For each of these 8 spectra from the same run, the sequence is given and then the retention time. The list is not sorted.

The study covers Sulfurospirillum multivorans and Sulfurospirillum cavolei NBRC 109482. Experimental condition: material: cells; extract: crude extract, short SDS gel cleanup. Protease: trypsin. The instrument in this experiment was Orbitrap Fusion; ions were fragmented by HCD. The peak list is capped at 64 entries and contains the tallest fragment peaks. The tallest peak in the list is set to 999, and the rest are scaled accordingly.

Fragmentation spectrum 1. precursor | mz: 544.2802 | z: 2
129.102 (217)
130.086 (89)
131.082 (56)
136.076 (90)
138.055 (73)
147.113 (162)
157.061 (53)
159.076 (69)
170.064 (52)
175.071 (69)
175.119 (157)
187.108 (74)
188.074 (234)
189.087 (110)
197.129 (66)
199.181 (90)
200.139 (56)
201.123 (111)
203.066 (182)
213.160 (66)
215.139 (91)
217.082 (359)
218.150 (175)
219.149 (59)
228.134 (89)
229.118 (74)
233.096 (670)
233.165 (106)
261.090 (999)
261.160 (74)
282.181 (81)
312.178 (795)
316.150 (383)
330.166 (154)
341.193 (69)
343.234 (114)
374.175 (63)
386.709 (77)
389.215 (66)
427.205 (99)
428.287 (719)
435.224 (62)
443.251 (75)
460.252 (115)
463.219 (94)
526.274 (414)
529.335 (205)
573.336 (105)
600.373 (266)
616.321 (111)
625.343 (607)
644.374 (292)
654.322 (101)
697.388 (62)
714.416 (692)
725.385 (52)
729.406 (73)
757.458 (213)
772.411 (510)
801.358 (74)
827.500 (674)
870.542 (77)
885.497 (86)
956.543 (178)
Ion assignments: {"y1": 175.12, "y2": 312.18, "y3": 427.21, "y4": 526.27, "y5": 625.34, "y6": 772.41, "y6++": 386.71, "y7": 885.50, "y7++": 443.25, "b2": 203.07, "b3": 316.15, "b4": 463.22, "a2": 175.07, "a4": 435.22}
Candidate peptides:
* SDLFVVDHR - 0.99
Likely interfering peptide: MEINATPIAK [z=2] - y1 147.11, y2 218.15, b2 261.09, b3 374.18, y4 428.29, y5 529.34, y6 600.37, y7 714.42, y8 827.50, y9 956.54
RT (min): 35.5

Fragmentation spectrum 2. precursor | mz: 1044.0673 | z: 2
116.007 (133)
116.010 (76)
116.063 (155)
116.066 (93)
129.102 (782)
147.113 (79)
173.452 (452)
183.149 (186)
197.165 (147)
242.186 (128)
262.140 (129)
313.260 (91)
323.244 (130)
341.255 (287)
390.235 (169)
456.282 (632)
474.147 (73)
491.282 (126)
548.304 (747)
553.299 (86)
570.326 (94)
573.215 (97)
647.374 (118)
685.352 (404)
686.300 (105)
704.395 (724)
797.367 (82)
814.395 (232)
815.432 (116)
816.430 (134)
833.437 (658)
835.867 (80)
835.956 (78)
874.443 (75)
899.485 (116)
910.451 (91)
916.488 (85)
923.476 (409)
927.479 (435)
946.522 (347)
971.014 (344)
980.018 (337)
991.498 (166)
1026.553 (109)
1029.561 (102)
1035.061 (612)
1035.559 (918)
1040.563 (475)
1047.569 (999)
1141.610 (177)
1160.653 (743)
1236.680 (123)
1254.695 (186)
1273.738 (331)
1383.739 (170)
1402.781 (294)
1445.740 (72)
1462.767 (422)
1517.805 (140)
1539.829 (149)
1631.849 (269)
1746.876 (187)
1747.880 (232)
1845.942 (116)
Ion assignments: {"y1": 147.11, "y2": 262.14, "y3": 390.24, "y4": 491.28, "y5": 548.30, "y6": 647.37, "y7": 704.40, "y8": 833.44, "y9": 946.52, "y10": 1047.57, "y11": 1160.65, "y12": 1273.74, "y13": 1402.78, "y14": 1517.81, "y15": 1631.85, "y15++": 816.43, "y16": 1746.88, "y17": 1845.94, "y17++": 923.48, "y18++": 980.02, "b2": 242.19, "b3": 341.26, "b4": 456.28, "b5": 570.33, "b6": 685.35, "b7": 814.40, "b8": 927.48, "b9": 1040.56, "b10": 1141.61, "b11": 1254.70, "b12": 1383.74, "b14": 1539.83, "b18++": 971.01, "y1-H2O": 129.10, "y8-H2O": 815.43, "y10-H2O": 1029.56, "b3-H2O": 323.24, "b5-NH3": 553.30, "b7-NH3": 797.37, "b8-NH3": 910.45, "b11-H2O": 1236.68, "a3": 313.26, "a8": 899.49, "precursor-H2O++": 1035.06, "precursor-NH3++": 1035.56, "internal DNDE": 474.15, "y16 13C": 1747.88}
Candidate peptides:
* KIVDNDEIITIEGVGTKDK - 0.99
RT (min): 46.3

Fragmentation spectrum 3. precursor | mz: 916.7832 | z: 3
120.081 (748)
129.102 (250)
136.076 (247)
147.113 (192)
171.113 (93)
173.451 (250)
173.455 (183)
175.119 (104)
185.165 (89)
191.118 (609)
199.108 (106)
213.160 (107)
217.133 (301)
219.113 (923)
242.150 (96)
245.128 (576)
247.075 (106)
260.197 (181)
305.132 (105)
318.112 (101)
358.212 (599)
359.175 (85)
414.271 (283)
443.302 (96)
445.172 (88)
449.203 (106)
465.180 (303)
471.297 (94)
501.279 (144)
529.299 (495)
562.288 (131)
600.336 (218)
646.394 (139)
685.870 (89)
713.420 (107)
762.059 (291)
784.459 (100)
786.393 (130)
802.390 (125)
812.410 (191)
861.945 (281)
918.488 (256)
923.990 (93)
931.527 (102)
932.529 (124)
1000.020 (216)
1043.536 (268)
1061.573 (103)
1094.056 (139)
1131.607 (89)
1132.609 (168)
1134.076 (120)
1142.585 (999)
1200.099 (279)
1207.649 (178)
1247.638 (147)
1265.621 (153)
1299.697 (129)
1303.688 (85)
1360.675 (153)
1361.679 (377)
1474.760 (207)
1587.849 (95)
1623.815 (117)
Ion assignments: {"y1": 147.11, "y2": 260.20, "y5": 646.39, "y11": 1207.65, "y15": 1623.82, "y15++": 812.41, "y16++": 861.95, "y17++": 918.49, "y18++": 1000.02, "y19++": 1043.54, "y20++": 1094.06, "y21++": 1142.59, "y22++": 1200.10, "y23++": 1265.62, "b2": 219.11, "b4": 465.18, "y1-H2O": 129.10, "y10-H2O": 1132.61, "y21-NH3++": 1134.08, "a2": 191.12, "internal PT-CO": 171.11, "internal IV-CO": 185.17, "internal PT": 199.11, "internal IV": 213.16, "internal MD": 247.08, "internal AMD": 318.11, "internal MDPT": 445.17, "internal PTSY": 449.20, "internal PTSYI": 562.29, "F immonium": 120.08, "Y immonium": 136.08}
Candidate peptides:
* FAMDPTSYIVNSSQGGGFKDTWVLK - 0.99
RT (min): 76.7

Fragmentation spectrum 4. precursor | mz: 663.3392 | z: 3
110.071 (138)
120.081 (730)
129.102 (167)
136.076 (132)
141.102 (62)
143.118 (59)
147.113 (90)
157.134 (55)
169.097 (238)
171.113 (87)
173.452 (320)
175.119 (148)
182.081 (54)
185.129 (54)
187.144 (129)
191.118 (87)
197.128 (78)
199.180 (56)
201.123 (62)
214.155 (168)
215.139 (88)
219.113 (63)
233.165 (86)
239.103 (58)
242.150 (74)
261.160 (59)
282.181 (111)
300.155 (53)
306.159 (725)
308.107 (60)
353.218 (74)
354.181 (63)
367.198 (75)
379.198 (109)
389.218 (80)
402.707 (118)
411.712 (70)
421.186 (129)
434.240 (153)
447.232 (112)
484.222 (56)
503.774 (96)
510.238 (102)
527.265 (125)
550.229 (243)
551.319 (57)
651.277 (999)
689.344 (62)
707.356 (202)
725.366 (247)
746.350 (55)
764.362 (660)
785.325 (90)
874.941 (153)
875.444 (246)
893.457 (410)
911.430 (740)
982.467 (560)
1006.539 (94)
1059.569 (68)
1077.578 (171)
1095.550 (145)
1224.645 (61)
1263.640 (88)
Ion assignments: {"y1": 175.12, "y2": 306.16, "y3": 421.19, "y4": 550.23, "y5": 651.28, "y6": 764.36, "y7": 911.43, "y8": 982.47, "y9": 1095.55, "y11": 1263.64, "b2": 242.15, "b5": 527.27, "b7": 725.37, "b9": 893.46, "b10": 1006.54, "b11": 1077.58, "b12": 1224.65, "y6-H2O": 746.35, "b4-NH3": 379.20, "b5-NH3": 510.24, "b7-H2O": 707.36, "b9-H2O": 875.44, "b11-H2O": 1059.57, "a2": 214.16, "internal PA-CO": 141.10, "internal IG-CO": 143.12, "internal AI-CO": 157.13, "internal PA": 169.10, "internal IG": 171.11, "internal AI": 185.13, "internal LT-CO": 187.14, "internal AF-CO": 191.12, "internal LT-H2O": 197.13, "internal LT": 215.14, "internal AF": 219.11, "internal FL-CO": 233.17, "internal FL": 261.16, "internal PAI": 282.18, "internal PAIA": 353.22, "internal PTPA": 367.20, "internal PTPAIA": 551.32, "F immonium": 120.08}
Candidate peptides:
* QIGPMPTPAIAFLTEDMR - 0.99
RT (min): 84.4

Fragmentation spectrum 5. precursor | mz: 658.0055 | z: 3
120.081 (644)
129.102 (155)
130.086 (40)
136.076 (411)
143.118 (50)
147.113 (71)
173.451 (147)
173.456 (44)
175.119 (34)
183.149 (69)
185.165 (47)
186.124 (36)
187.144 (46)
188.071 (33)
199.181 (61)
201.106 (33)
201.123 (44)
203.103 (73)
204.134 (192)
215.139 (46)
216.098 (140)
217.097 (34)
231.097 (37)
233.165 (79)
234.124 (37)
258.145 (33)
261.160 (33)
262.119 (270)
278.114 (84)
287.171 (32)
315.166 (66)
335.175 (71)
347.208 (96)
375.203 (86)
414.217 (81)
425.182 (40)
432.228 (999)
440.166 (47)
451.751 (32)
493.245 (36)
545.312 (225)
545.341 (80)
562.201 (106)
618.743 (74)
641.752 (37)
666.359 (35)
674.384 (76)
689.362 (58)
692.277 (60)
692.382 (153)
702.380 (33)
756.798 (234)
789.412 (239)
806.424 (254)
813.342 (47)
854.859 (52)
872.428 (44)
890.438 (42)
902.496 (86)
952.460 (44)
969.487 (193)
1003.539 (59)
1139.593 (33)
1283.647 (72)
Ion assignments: {"y1": 147.11, "y2": 204.13, "y3": 335.18, "y4": 432.23, "y5": 545.31, "y6": 692.38, "y7": 806.42, "y8": 969.49, "y10": 1139.59, "y12": 1283.65, "b3": 262.12, "b4": 375.20, "b7": 689.36, "b10": 890.44, "y1-H2O": 129.10, "y1-NH3": 130.09, "y2-H2O": 186.12, "y4-H2O": 414.22, "y8-NH3": 952.46, "b10-H2O": 872.43, "a3": 234.12, "a4": 347.21, "internal IS": 201.12, "internal SQ": 216.10, "internal FI-CO": 233.17, "internal SGL": 258.15, "internal FI": 261.16, "internal YN": 278.11, "internal SQV": 315.17, "internal YNF": 425.18, "F immonium": 120.08, "Y immonium": 136.08}
Candidate peptides:
* GGFISQVGSGLYNFLPMGK - 0.99
RT (min): 85.1

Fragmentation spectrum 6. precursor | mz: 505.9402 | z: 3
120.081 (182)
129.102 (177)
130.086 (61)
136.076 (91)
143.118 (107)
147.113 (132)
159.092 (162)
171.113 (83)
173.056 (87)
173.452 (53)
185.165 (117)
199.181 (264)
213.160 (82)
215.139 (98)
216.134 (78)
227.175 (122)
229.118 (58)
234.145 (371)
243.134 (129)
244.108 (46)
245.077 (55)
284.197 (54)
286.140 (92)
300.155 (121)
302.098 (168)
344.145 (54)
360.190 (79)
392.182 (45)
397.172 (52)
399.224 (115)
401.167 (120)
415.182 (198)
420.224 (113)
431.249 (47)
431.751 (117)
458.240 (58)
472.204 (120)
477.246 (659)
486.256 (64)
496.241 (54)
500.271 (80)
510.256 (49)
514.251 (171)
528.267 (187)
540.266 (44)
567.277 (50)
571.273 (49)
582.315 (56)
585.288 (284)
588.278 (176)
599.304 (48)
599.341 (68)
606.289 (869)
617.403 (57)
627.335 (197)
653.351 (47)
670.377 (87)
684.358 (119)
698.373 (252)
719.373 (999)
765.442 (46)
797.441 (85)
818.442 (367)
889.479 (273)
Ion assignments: {"y1": 147.11, "y2": 234.15, "y3": 420.22, "y4": 477.25, "y5": 606.29, "y6": 719.37, "y6++": 360.19, "y7": 818.44, "y8": 889.48, "b2": 227.18, "b3": 284.20, "b4": 399.22, "b5": 528.27, "b6": 627.34, "b7": 698.37, "b8": 797.44, "y1-H2O": 129.10, "y1-NH3": 130.09, "y2-H2O": 216.13, "y5-H2O": 588.28, "b5-H2O": 510.26, "a2": 199.18, "a5": 500.27, "a6": 599.34, "a7": 670.38, "internal LG-CO": 143.12, "internal LG": 171.11, "internal GD": 173.06, "internal VL-CO": 185.17, "internal VL": 213.16, "internal LE-CO": 215.14, "internal EV": 229.12, "internal LE": 243.13, "internal GW": 244.11, "internal DE": 245.08, "internal LGD": 286.14, "internal EVA": 300.16, "internal GDE": 302.10, "internal DEV": 344.15, "internal GDEV": 401.17, "internal LGDE": 415.18, "W immonium": 159.09}
Candidate peptides:
* ILGDEVAVLEGWSK - 0.99
RT (min): 72.3

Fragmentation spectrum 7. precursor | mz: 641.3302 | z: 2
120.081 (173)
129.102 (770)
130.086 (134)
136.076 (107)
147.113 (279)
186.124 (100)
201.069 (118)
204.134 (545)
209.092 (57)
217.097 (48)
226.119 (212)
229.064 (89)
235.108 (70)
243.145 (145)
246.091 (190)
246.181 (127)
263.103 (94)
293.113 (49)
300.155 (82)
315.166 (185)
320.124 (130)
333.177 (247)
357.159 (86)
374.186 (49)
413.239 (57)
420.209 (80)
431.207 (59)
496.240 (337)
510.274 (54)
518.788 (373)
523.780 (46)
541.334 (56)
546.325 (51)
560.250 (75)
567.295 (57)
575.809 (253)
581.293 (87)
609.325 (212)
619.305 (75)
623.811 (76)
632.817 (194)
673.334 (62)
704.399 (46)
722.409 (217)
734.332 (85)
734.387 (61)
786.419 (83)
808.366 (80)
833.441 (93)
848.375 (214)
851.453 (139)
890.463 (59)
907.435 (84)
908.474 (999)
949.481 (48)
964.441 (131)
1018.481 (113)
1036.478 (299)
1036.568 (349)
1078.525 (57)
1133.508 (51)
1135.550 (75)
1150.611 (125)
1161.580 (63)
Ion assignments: {"y1": 147.11, "y2": 204.13, "y3": 333.18, "y4": 496.24, "y5": 609.33, "y6": 722.41, "y7": 851.45, "y8": 908.47, "y9": 1036.57, "y9++": 518.79, "y10": 1150.61, "y10++": 575.81, "b2": 246.09, "b3": 374.19, "b4": 431.21, "b5": 560.25, "b6": 673.33, "b7": 786.42, "b8": 949.48, "b9": 1078.53, "b10": 1135.55, "y1-H2O": 129.10, "y1-NH3": 130.09, "y2-H2O": 186.12, "y3-H2O": 315.17, "y6-H2O": 704.40, "y7-H2O": 833.44, "y8-H2O": 890.46, "y9-NH3++": 510.27, "y10-NH3++": 567.30, "b2-NH3": 229.06, "b3-NH3": 357.16, "precursor-NH3++": 632.82, "internal NK": 243.15, "internal YE": 293.11, "internal GEL": 300.16, "internal GELL": 413.24, "Y immonium": 136.08}
Candidate peptides:
* MNKGELLYEGK - 0.99
RT (min): 28.9

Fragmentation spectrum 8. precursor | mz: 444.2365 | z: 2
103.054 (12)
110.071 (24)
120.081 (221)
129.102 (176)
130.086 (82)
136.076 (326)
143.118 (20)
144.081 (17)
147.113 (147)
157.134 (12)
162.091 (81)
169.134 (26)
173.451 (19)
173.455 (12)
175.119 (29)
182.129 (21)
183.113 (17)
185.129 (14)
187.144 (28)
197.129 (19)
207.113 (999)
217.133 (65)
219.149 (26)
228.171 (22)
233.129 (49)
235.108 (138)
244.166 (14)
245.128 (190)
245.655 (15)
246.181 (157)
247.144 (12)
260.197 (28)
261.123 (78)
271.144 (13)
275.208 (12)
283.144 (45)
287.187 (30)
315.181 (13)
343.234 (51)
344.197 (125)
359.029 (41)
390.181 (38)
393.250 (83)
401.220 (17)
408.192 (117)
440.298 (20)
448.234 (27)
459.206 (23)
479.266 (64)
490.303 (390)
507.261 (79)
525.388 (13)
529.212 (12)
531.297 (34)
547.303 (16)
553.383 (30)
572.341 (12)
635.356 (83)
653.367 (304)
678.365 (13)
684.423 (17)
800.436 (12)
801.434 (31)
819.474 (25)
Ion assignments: {"y1": 147.11, "y2": 246.18, "y3": 393.25, "y4": 490.30, "y4++": 245.66, "y5": 653.37, "y6": 800.44, "b2": 235.11, "y1-H2O": 129.10, "y1-NH3": 130.09, "y2-H2O": 228.17, "a2": 207.11, "internal PF-CO": 217.13, "internal FV-CO": 219.15, "internal YP-CO": 233.13, "internal PF": 245.13, "internal FV": 247.14, "internal YP": 261.12, "internal PFV": 344.20, "internal FYP": 408.19, "internal YPFV": 507.26, "F immonium": 120.08, "Y immonium": 136.08}
Candidate peptides:
* SFYPFVK - 0.99
RT (min): 50.6